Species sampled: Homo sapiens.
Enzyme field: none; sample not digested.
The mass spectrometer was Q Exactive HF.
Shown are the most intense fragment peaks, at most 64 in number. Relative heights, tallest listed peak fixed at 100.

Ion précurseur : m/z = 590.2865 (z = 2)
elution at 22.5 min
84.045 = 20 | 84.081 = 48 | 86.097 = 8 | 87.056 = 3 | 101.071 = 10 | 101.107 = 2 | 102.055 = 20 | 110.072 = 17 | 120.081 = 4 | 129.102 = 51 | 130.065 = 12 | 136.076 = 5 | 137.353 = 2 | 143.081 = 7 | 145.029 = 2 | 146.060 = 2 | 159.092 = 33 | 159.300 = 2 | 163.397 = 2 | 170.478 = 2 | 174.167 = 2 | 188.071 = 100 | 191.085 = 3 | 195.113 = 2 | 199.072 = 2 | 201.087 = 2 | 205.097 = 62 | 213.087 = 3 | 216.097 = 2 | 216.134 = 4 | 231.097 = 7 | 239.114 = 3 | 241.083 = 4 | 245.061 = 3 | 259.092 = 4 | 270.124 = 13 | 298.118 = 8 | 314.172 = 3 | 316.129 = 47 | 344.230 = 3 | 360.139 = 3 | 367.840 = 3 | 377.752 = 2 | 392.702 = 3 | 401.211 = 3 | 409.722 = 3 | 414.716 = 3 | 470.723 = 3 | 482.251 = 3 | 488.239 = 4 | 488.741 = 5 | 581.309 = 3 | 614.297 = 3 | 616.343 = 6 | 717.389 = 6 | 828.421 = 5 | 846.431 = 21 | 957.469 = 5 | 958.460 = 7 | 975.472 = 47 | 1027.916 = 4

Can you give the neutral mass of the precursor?
1178.558 Da; that is (m/z − 1.00728) times 2.

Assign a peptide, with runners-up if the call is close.
KSKGSQTEEW - 99%

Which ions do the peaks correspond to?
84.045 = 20 E-H2O immonium | 84.081 = 48 K-NH3 immonium | 86.097 = 8 ? | 87.056 = 3 ? | 101.071 = 10 Q immonium | 101.107 = 2 a1 | 102.055 = 20 E immonium | 110.072 = 17 ? | 120.081 = 4 ? | 129.102 = 51 ? | 130.065 = 12 ? | 136.076 = 5 ? | 137.353 = 2 ? | 143.081 = 7 ? | 145.029 = 2 ? | 146.060 = 2 ? | 159.092 = 33 W immonium | 159.300 = 2 ? | 163.397 = 2 ? | 170.478 = 2 ? | 174.167 = 2 ? | 188.071 = 100 ? | 191.085 = 3 ? | 195.113 = 2 ? | 199.072 = 2 ? | 201.087 = 2 ? | 205.097 = 62 y1 | 213.087 = 3 ? | 216.097 = 2 ? | 216.134 = 4 b2 | 231.097 = 7 ? | 239.114 = 3 ? | 241.083 = 4 ? | 245.061 = 3 ? | 259.092 = 4 ? | 270.124 = 13 ? | 298.118 = 8 ? | 314.172 = 3 ? | 316.129 = 47 y2-H2O | 344.230 = 3 b3 | 360.139 = 3 internal TEE | 367.840 = 3 ? | 377.752 = 2 ? | 392.702 = 3 ? | 401.211 = 3 internal KGSQ | 409.722 = 3 ? | 414.716 = 3 b8-H2O++ | 470.723 = 3 ? | 482.251 = 3 ? | 488.239 = 4 b9++ | 488.741 = 5 ? | 581.309 = 3 ? | 614.297 = 3 ? | 616.343 = 6 b6 | 717.389 = 6 b7 | 828.421 = 5 b8-H2O | 846.431 = 21 b8 | 957.469 = 5 b9-H2O | 958.460 = 7 ? | 975.472 = 47 b9 | 1027.916 = 4 ?

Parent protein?
Zinc finger MYM-type protein 3 (ZMYM3, Q14202), residues 851 to 860.

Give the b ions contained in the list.
b2, b3, b6, b7, b8 and b9.

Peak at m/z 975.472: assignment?
The peak at m/z 975.472 belongs to b9, i.e. the first 9 residues (KSKGSQTEE), charge 1+.

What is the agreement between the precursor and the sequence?
The computed m/z is 590.2857; the error is therefore +1.4 ppm.